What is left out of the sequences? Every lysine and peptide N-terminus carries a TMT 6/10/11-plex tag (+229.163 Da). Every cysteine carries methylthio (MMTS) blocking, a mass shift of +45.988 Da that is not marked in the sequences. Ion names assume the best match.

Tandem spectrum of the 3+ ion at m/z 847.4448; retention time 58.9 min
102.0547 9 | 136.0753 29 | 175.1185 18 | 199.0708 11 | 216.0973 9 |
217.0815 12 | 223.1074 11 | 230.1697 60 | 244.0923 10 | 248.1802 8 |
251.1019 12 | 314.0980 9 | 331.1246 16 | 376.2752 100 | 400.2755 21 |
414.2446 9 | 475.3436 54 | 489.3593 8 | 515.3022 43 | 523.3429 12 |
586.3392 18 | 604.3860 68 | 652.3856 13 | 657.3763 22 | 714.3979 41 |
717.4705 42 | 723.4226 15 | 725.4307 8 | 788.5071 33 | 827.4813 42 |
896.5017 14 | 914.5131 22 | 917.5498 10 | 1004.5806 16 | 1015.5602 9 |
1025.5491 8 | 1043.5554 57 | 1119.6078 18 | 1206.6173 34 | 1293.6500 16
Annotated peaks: y1 +K = 376.2752, y2 +V = 475.3436, y3 +E = 604.3860, y4 +I = 717.4705, y5 +A = 788.5071, y6 +E = 917.5498, y7 +S = 1004.5806, y8 +D = 1119.6078, b2 +AV = 400.2755, b3 +N[+0.9840] = 515.3022, b4 +A = 586.3392, b5 +A = 657.3763, b6 +G = 714.3979, b7 +L = 827.4813, b8 +S = 914.5131, b9 +E = 1043.5554, b10 +Y = 1206.6173, b11 +S = 1293.6500, b8-H2O = 896.5017, b9-H2O = 1025.5491, a9 = 1015.5602, internal SE-H2O = 199.0708, internal SQ = 216.0973, internal SE = 217.0815, internal YS-CO = 223.1074, internal QD = 244.0923, internal YS = 251.1019, internal SQD = 331.1246, imm. E = 102.0547, imm. Y = 136.0753, cleaved tag = 230.1697
Top hit: AVN[+0.9840]AAGLSEYSQDSEAIEVK, probability 0.99
Modified residues: deamidation on N3 | Matched intensity: 90% | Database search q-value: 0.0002 | Taxon: Mus musculus | Stretches of unproven order: A1-V2

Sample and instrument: The sample was prepared from Mus musculus. Digestion protease: trypsin. Instrument for these spectra: Orbitrap Fusion Lumos.